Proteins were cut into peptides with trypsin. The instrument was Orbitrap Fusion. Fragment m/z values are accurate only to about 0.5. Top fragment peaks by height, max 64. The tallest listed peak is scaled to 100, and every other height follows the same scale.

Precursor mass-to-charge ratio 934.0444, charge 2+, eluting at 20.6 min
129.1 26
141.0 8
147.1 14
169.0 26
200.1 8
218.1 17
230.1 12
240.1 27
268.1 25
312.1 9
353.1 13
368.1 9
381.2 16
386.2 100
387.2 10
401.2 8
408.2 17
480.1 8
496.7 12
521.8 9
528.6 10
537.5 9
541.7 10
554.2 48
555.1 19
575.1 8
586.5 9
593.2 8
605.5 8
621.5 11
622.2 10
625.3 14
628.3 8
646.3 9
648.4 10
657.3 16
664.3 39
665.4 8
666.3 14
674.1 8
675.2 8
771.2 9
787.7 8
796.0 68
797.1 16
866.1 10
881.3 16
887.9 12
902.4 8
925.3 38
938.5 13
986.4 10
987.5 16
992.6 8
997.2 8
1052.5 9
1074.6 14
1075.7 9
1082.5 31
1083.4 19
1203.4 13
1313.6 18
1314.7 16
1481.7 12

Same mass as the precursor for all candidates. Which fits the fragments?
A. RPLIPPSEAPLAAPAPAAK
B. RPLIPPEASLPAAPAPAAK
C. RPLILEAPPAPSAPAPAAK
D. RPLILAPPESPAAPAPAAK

Answer: D
Matched b and y ions stand at 13 for A, 15 for B, 14 for C and 17 for D.

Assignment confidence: 99%
Labelled peaks: 147.1 is y1, 218.1 is y2, 386.2 is y4, 554.2 is y6, 625.3 is y7, 1203.4 is y13, 480.1 is b4, 664.3 is b6, 987.5 is b9, 1074.6 is b10, 586.5 is b11^2+, 1313.6 is b13, 1481.7 is b15, 200.1 is y2-H2O, 368.1 is y4-H2O, 992.6 is y11-NH3, 646.3 is b6-H2O, 129.1 is a1 or y1-H2O, 925.3 is precursor-H2O^2+, 387.2 is y4 isotope, 555.1 is y6 isotope, 665.4 is b6 isotope, 1075.7 is b10 isotope, 1314.7 is b13 isotope